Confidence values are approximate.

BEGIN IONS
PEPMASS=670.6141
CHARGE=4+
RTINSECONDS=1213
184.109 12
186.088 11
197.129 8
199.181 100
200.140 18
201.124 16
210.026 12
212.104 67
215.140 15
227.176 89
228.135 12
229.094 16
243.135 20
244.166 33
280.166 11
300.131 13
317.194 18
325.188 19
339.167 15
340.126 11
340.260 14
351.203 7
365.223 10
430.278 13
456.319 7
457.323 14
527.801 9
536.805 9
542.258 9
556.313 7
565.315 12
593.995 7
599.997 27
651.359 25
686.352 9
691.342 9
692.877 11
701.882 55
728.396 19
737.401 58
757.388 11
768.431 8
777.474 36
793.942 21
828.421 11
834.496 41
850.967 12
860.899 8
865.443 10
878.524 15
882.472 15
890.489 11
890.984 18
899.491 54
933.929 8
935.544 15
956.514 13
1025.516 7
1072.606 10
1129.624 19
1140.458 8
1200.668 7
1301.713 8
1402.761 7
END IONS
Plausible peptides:
* LLLENNANPNLATTAGHTPLH[+57.0215]IAAR | 0.40
* LLLENNANPNLATTAGH[+57.0215]TPLHIAAR | 0.30
* other | 0.30
Peak labels for the first candidate: 199.18 -> a2; 227.18 -> b2; 212.10 -> internal-NP; 737.40 -> y14++; 701.88 -> y13++; 899.49 -> y17++; 834.50 -> y7; 600.00 -> y17+++; 651.36 -> y12++; 793.94 -> y15++; 243.14 -> internal-LE; 325.19 -> internal-PNL; 1129.62 -> y10; 728.40 -> y14-H2O++; 200.14 -> internal-NL-CO; 890.98 -> y17-NH3++; 317.19 -> y3; 229.09 -> internal-NN; 882.47 -> b8; 215.14 -> internal-LE-CO; 935.54 -> y8; 340.26 -> b3; 430.28 -> y4; 956.51 -> y18++; 300.13 -> internal-NNA; 184.11 -> internal-NP-CO; 565.32 -> y10++; 228.14 -> internal-NL; 850.97 -> y16++; 890.49 -> y17-H2O++; 186.09 -> internal-NA; 692.88 -> y13-H2O++; 865.44 -> b8-NH3; 1072.61 -> y9; 527.80 -> y9-H2O++; 536.81 -> y9++; 1301.71 -> y12; 768.43 -> b7; 1200.67 -> y11; 556.31 -> y10-H2O++; 1402.76 -> y13

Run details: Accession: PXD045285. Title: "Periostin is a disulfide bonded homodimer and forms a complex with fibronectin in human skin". The sample comes from Homo sapiens. Sample conditions: material: skin; fraction: lower gel band. The digest was prepared with trypsin. Fragmentation was carried out by HCD, with Orbitrap Eclipse as the instrument.